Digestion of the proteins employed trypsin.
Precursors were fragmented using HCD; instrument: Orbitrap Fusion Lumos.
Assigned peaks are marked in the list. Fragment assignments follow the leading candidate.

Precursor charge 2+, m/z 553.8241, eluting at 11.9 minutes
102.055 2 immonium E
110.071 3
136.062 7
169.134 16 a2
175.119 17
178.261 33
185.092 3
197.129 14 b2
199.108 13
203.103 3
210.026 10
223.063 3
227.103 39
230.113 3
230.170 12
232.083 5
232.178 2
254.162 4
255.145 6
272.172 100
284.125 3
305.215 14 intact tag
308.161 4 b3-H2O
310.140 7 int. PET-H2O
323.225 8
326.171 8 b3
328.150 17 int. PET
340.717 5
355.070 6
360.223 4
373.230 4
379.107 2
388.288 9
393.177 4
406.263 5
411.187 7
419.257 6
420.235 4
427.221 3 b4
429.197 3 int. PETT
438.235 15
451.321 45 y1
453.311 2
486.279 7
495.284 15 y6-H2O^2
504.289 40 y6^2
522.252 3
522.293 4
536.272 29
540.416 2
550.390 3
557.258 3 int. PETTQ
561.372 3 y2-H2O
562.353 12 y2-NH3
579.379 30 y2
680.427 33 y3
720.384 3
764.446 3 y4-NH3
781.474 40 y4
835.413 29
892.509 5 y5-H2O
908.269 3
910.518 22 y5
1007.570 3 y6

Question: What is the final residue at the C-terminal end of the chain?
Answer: Lysine [K].

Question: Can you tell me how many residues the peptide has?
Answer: The peptide is 7 residues long.

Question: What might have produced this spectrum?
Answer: VPETTQK(tmtpro), probability 99%